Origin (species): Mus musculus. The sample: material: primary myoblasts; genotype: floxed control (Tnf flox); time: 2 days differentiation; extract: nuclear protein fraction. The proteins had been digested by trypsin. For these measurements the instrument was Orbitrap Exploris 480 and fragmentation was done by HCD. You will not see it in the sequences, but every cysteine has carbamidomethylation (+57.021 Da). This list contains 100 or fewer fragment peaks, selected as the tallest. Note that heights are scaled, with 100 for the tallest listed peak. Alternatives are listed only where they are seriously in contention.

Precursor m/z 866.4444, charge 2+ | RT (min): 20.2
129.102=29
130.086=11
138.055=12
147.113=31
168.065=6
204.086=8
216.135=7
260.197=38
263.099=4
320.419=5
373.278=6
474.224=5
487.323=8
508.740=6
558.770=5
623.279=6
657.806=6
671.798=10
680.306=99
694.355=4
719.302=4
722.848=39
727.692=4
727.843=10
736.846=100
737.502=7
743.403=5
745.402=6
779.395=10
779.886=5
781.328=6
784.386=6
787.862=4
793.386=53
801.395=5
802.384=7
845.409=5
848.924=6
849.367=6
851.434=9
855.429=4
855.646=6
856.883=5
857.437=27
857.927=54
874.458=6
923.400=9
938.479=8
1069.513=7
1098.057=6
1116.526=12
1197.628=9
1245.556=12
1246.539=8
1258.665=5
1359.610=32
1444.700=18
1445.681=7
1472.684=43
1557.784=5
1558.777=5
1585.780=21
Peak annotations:
mz,ion
736.846,b12++
680.306,b11++
857.927,prec-NH3++
793.386,b13++
1472.684,b12
260.197,y2
1359.610,b11
147.113,y1
129.102,y1-H2O
857.437,prec-H2O++
1585.780,b13
1444.700,a12
1245.556,b10
1116.526,b9
130.086,y1-NH3
727.843,b12-H2O++
671.798,b11-NH3++
487.323,y4
216.135,b2
623.279,b10++
784.386,b13-H2O++
745.402,y6
874.458,y7
373.278,y3
1558.777,a13 isotope
474.224,b4
558.770,b9++
1557.784,a13
1258.665,y10
743.403,b6
694.355,y11++
Best hit: SKEEIRDEEENIIK [98%]
Mass error: +3.2 ppm | Bond coverage: 11 of 13 | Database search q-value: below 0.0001 | Neutral mass: 1730.874 Da